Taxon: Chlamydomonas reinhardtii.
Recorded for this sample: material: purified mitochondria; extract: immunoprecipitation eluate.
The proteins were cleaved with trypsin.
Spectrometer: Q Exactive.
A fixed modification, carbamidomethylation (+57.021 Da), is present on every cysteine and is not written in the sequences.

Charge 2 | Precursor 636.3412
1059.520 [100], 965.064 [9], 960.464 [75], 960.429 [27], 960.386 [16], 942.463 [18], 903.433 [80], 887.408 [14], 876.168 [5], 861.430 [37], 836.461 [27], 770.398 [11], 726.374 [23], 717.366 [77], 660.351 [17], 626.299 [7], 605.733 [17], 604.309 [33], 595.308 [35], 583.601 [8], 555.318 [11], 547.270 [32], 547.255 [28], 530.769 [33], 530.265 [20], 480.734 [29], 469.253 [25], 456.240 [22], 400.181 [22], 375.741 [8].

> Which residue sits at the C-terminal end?
Arginine (R).

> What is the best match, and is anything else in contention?
VLVGN[Deamidated]AGIWGER (0.95)

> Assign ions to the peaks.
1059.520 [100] y(10), 965.064 [9] none, 960.464 [75] y(9), 960.429 [27] none, 960.386 [16] none, 942.463 [18] none, 903.433 [80] y(8), 887.408 [14] none, 876.168 [5] none, 861.430 [37] none, 836.461 [27] none, 770.398 [11] y(7)-18, 726.374 [23] none, 717.366 [77] y(6), 660.351 [17] y(5), 626.299 [7] none, 605.733 [17] none, 604.309 [33] none, 595.308 [35] b(7)-17, 583.601 [8] none, 555.318 [11] b(6), 547.270 [32] none, 547.255 [28] y(4), 530.769 [33] none, 530.265 [20] y(10)^2, 480.734 [29] y(9)^2, 469.253 [25] none, 456.240 [22] none, 400.181 [22] none, 375.741 [8] none.

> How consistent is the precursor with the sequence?
With a calculated m/z of 636.3408, the error comes to +0.7 ppm.

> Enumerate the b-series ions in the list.
b6.

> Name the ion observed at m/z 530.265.
That's y(10)^2 at m/z 530.265, in other words the last 10 residues (VGNAGIWGER), charge 2+.